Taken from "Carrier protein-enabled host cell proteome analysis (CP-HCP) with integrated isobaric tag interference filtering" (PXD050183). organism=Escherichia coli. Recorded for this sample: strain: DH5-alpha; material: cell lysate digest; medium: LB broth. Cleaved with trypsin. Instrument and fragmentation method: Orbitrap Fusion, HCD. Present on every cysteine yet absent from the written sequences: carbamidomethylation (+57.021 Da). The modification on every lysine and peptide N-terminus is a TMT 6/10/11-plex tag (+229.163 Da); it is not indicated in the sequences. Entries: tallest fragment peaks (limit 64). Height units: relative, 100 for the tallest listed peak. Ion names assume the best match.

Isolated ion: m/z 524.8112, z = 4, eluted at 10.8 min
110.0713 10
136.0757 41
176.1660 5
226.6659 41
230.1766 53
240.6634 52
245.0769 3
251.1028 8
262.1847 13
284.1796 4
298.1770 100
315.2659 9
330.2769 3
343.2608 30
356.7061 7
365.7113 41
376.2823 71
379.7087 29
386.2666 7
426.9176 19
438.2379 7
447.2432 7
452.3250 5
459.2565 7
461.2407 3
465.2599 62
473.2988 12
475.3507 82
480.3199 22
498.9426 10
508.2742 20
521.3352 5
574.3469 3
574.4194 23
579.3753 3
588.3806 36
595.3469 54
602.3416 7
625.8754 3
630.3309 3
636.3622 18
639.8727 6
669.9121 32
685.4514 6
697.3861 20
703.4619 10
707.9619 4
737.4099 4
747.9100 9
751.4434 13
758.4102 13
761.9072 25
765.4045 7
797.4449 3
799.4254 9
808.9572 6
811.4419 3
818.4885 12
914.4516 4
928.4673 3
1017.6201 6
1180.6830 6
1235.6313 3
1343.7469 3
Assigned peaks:
376.28 → y1 +K
475.35 → y2 +V
574.42 → y3 +V
703.46 → y4 +E
818.49 → y5 +D
588.38 → y6^2+ +K
669.91 → y7^2+ +Y
751.44 → y8^2+ +Y
808.96 → y9^2+ +D
343.26 → b1 +L
480.32 → b2 +H
240.66 → b2^2+
595.35 → b3 +D
298.18 → b3^2+
758.41 → b4 +Y
379.71 → b4^2+
461.24 → b5^2+ +Y
639.87 → b6^2+ +K
426.92 → b6^3+
697.39 → b7^2+ +D
465.26 → b7^3+
761.91 → b8^2+ +E
508.27 → b8^3+
811.44 → b9^2+ +V
685.45 → y4-H2O
579.38 → y6-H2O^2+
315.27 → a1
452.33 → a2
245.08 → int DE
473.30 → int KD
521.34 → int YK
602.34 → int KDE
636.36 → int YKD
765.40 → int YKDE
799.43 → int DYYK
110.07 → imm H
136.08 → imm Y
ID: LHDYYKDEVVK (near certain)
Molecular formula: C89[13C]12H157N18[15N]3O26; Monoisotopic mass: 2095.1922 Da; Explained intensity: 77%; Protein's organism: Escherichia coli; Residues the ladder does not order: none